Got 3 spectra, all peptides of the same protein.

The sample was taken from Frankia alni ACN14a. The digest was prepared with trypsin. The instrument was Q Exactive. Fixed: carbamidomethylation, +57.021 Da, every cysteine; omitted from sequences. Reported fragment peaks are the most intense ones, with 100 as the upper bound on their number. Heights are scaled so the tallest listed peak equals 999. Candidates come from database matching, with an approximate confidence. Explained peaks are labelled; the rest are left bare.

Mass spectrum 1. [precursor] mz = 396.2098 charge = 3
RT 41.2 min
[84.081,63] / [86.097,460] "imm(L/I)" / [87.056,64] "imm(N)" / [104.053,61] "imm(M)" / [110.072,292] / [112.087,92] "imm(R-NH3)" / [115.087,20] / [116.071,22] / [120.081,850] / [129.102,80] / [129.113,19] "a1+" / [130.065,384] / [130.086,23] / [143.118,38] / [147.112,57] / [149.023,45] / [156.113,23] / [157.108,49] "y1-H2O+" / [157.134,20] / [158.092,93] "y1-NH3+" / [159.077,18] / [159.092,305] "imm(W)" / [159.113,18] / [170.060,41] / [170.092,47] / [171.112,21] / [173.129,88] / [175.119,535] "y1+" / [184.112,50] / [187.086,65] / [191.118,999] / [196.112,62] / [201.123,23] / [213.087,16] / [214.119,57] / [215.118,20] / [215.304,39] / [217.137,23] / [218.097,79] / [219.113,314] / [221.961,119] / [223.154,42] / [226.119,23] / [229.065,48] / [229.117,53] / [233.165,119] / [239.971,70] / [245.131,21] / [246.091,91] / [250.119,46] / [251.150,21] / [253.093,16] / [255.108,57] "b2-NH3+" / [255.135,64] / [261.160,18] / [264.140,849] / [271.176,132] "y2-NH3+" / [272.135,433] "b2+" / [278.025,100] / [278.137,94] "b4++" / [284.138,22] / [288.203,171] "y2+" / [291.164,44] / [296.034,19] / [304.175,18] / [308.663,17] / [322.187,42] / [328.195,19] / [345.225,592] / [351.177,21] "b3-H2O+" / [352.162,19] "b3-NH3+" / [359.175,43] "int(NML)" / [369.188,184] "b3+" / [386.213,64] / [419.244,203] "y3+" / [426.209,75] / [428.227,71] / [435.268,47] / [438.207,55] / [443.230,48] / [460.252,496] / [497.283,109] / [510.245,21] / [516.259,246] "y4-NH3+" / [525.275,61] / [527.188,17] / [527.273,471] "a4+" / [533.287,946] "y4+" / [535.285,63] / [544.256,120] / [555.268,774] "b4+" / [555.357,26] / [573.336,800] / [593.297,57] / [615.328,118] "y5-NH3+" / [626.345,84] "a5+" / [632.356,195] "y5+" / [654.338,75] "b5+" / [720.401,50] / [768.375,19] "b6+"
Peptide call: RDPWVNMLR
Estimated confidence: 99%

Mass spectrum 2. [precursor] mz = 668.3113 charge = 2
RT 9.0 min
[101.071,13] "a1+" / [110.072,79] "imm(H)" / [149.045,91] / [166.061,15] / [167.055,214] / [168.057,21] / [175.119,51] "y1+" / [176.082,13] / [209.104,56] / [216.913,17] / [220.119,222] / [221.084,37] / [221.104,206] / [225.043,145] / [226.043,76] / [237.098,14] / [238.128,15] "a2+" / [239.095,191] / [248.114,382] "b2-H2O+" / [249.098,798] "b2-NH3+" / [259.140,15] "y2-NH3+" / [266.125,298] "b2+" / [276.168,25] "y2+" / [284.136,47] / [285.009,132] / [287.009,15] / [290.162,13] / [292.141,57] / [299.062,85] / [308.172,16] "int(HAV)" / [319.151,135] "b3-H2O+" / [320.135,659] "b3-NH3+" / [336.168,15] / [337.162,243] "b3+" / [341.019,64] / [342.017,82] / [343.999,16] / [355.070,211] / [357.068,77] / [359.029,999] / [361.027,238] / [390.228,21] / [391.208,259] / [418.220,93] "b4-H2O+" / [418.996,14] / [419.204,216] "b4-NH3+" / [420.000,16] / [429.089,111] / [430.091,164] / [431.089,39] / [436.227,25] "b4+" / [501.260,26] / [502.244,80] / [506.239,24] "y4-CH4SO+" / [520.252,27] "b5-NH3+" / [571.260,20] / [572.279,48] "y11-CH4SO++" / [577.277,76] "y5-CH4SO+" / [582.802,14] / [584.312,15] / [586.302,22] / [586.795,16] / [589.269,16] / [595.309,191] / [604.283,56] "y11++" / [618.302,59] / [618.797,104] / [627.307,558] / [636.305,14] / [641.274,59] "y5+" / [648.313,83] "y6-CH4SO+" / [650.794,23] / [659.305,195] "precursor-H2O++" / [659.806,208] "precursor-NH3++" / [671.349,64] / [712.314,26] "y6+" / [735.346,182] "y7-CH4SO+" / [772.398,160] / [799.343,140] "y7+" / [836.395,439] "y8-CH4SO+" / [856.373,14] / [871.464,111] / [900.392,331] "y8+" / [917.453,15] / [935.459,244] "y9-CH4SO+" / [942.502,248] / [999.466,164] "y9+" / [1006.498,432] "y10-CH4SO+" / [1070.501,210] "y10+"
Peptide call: QHAVTSAAM(ox)M(ox)TR
Estimated confidence: 99%

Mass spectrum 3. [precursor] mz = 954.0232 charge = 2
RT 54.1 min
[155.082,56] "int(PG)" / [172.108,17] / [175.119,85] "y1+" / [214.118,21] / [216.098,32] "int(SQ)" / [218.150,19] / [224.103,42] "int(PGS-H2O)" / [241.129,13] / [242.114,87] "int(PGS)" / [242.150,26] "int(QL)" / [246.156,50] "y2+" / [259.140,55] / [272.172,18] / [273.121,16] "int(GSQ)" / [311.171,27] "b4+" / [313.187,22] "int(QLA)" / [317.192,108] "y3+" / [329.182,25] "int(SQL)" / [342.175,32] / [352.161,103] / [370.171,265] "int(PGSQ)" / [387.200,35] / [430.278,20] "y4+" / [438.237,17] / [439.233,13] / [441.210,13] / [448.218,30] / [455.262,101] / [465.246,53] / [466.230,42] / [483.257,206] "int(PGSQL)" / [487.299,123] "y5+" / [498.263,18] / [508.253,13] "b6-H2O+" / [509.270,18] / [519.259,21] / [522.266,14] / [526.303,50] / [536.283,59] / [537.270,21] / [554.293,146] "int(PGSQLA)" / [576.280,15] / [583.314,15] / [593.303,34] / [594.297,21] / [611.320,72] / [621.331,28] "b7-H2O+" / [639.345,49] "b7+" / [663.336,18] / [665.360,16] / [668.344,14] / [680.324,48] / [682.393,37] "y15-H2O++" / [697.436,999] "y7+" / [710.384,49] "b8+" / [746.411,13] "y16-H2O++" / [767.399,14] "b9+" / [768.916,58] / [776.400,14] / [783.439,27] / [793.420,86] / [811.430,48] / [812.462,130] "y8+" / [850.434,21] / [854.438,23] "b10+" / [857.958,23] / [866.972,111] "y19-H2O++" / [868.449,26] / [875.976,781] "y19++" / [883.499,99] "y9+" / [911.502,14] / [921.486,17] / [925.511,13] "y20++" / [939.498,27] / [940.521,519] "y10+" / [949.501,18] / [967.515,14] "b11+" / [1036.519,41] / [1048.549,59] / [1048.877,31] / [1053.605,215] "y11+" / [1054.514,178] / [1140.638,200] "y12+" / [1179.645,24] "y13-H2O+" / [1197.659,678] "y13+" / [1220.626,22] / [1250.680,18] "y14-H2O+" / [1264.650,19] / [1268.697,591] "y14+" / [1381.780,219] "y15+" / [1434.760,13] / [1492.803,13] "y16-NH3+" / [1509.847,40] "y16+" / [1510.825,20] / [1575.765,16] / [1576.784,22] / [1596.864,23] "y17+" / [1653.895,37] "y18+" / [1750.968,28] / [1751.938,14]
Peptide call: GVPGSQLAGSLGADPIGLAAR
Estimated confidence: 99%

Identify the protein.
methylmalonyl-CoA mutase (mutA, Q0RFZ7).

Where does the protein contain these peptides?
GVPGSQLAGSLGADPIGLAAR (175-195), QHAVTSAAMMTR (314-325), RDPWVNMLR (326-334).

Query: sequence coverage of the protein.
Sequence coverage is 7% (42 of 635 residues).